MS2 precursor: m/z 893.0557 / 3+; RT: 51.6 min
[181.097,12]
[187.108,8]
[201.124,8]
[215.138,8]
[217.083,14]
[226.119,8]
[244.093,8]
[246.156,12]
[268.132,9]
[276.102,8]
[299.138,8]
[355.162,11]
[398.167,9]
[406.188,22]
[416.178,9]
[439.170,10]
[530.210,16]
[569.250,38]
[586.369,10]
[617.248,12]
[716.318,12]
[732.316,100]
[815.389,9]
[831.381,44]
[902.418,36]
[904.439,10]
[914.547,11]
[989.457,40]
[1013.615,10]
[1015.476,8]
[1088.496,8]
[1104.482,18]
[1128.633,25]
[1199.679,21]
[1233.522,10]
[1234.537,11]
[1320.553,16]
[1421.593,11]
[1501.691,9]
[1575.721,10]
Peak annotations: 201.124 is internal-LS | 217.083 is internal-SE | 244.093 is b3-H2O | 246.156 is y2 | 276.102 is internal-M[Oxidation]Q | 406.188 is y3 | 416.178 is b5-H2O | 530.210 is internal-PTSED | 569.250 is y4 | 732.316 is y5 | 831.381 is y6 | 902.418 is y7 | 989.457 is y8 | 1104.482 is y9 | 1233.522 is y10 | 1320.553 is y11 | 1421.593 is y12
Candidate peptides:
1) SSSTAYM[Oxidation]QLSSPTSEDSAVYYC[Carbamidomethyl]AR (confidence 90%)
Modifications: oxidation on M7 and carbamidomethylation on C22
Mass error: +5.0 ppm
Bond coverage: 11 of 23
Observed mass: 2676.145 Da
Stretches of unproven order: S1-P12, A23-R24

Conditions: Proteins were digested with trypsin. Mass spectrometer: Q Exactive. Fragmentation method: HCD.